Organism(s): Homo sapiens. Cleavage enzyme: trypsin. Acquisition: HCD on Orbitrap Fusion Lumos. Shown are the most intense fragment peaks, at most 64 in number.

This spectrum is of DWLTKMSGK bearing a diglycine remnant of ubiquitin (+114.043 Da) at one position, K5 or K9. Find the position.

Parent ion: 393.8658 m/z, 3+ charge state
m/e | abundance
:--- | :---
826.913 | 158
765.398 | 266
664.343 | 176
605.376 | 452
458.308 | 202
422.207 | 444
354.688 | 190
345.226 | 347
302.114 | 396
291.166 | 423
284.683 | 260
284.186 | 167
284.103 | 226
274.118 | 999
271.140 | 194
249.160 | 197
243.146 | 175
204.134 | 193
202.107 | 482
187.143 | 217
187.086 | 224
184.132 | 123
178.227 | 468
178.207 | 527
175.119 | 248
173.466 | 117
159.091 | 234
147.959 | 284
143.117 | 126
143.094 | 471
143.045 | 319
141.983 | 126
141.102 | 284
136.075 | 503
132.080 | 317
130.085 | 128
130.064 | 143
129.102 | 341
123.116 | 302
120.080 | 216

The residue carrying it is K5: DWLTK(gg)MSGK. y2 at 204.134, y3 at 291.166 and y4 at 422.207 will fit K5 but will not fit K9.

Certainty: very high, 99%
Fragment matches:
129.102 y1-H2O
130.085 y1-NH3
159.091 imm. W
204.134 y2
274.118 a2
284.103 b2-H2O
291.166 y3
302.114 b2
422.207 y4
664.343 y5
765.398 y6